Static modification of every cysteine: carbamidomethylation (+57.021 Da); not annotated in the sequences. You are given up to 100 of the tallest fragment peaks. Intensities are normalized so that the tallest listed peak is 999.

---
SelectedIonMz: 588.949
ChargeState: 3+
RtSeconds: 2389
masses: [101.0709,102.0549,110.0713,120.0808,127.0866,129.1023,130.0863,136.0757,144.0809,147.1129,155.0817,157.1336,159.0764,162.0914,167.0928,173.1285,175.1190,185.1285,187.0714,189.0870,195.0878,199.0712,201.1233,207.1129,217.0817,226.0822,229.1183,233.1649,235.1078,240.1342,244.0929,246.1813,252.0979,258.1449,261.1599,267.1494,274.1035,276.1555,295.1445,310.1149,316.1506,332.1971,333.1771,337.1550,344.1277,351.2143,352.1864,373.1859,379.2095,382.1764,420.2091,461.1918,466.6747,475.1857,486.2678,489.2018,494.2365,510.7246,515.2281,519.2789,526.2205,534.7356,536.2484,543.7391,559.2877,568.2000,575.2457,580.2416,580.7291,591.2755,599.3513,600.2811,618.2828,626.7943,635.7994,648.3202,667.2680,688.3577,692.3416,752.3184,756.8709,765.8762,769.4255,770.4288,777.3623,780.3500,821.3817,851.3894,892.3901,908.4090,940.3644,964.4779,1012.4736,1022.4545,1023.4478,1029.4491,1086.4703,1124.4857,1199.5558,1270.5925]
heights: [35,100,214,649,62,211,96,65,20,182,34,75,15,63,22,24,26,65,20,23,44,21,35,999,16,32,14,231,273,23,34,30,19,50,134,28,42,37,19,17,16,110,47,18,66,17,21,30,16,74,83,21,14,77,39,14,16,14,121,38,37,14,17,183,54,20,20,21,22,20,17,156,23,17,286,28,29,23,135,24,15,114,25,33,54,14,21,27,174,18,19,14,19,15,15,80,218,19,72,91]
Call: SFFIALGHDEEVSGEK - very likely
Modified residues: none | Calculated mass: 1763.8366 Da | Backbone bonds with an ion: 14 of 15 | Protein: N-fatty-acyl-amino acid synthase/hydrolase PM20D1 (Pm20d1, Q8C165) | Residues: 182-197 | Measured neutral mass: 1763.825 Da
Fragment matches: imm. E (102.0549), imm. H (110.0713), imm. F (120.0808), y1-18 (129.1023), y1-17 (130.0863), y1 (147.1129), internal IA-28 (157.1336), internal GE-28 (159.0764), y3^2 (167.0928), internal IA (185.1285), internal GE (187.0714), internal GH (195.0878), internal EV-28 (201.1233), a2 (207.1129), internal EV (229.1183), internal FI-28 (233.1649), b2 (235.1078), y2-18 (258.1449), internal FI (261.1599), internal FF-28 (267.1494), internal SGE (274.1035), y2 (276.1555), internal FF (295.1445), internal GHD (310.1149), y3-17 (316.1506), internal FIA (332.1971), y3 (333.1771), internal ALGH (379.2095), b3 (382.1764), y4 (420.2091), y9^2 (515.2281), y5 (519.2789), y10-18^2 (534.7356), y10^2 (543.7391), y11-18^2 (591.2755), y11^2 (600.2811), y12-18^2 (626.7943), y12^2 (635.7994), y6 (648.3202), y13^2 (692.3416), y14-18^2 (756.8709), y14^2 (765.8762), y7 (777.3623), y8 (892.3901), y9 (1029.4491), y10 (1086.4703), y11 (1199.5558), y12 (1270.5925)

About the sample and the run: The material is from Mus musculus. Sample conditions: material: blood plasma. Protease for the digest: trypsin. Ion dissociation was performed by HCD.